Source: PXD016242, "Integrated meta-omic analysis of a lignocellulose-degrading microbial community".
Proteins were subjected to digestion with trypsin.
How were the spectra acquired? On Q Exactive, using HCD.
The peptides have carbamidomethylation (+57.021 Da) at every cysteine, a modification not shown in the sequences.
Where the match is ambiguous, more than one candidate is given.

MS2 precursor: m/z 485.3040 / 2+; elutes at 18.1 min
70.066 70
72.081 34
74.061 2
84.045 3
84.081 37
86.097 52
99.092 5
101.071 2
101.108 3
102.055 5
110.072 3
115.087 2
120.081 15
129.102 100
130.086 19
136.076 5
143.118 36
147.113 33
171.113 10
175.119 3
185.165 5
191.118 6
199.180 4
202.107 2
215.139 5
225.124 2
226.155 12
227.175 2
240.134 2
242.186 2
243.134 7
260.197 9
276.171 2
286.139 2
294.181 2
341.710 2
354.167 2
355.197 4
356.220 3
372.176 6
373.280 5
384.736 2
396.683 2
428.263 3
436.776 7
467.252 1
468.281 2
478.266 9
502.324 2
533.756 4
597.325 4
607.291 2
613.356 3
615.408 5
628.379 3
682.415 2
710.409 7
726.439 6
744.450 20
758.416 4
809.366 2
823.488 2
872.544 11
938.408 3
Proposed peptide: PKELELLK, 99%
Modified residues: none; Molecular formula: C45H80N10O13; Error: +2.9 ppm; Protein: Pyrophosphate--fructose 6-phosphate 1-phosphotransferase (pfp, L7VQ55); Species: Thermoclostridium stercorarium; Observed mass: 968.593 Da; Peptide ends: one end was not made by the enzyme
Peak identities:
70.066 70 Imm-P
72.081 34 unassigned
74.061 2 unassigned
84.045 3 Imm-E-H2O
84.081 37 Imm-K-NH3
86.097 52 Imm-L/I
99.092 5 unassigned
101.071 2 unassigned
101.108 3 Imm-K
102.055 5 Imm-E
110.072 3 unassigned
115.087 2 unassigned
120.081 15 unassigned
129.102 100 y(1)-H2O
130.086 19 y(1)-NH3
136.076 5 unassigned
143.118 36 unassigned
147.113 33 y(1)
171.113 10 unassigned
175.119 3 unassigned
185.165 5 unassigned
191.118 6 unassigned
199.180 4 int(LL-CO)
202.107 2 unassigned
215.139 5 int(EL-CO)
225.124 2 int(EL-H2O)
226.155 12 b(2)
227.175 2 int(LL)
240.134 2 unassigned
242.186 2 y(2)-H2O
243.134 7 int(EL)
260.197 9 y(2)
276.171 2 unassigned
286.139 2 unassigned
294.181 2 unassigned
341.710 2 unassigned
354.167 2 int(ELE-H2O)
355.197 4 b(3)
356.220 3 int(LEL)
372.176 6 int(ELE)
373.280 5 y(3)
384.736 2 unassigned
396.683 2 unassigned
428.263 3 y(7)-NH3 2+
436.776 7 y(7) 2+
467.252 1 unassigned
468.281 2 b(4)
478.266 9 unassigned
502.324 2 y(4)
533.756 4 unassigned
597.325 4 b(5)
607.291 2 unassigned
613.356 3 unassigned
615.408 5 y(5)
628.379 3 unassigned
682.415 2 a(6)
710.409 7 b(6)
726.439 6 y(6)-H2O
744.450 20 y(6)
758.416 4 unassigned
809.366 2 unassigned
823.488 2 b(7)
872.544 11 y(7)
938.408 3 unassigned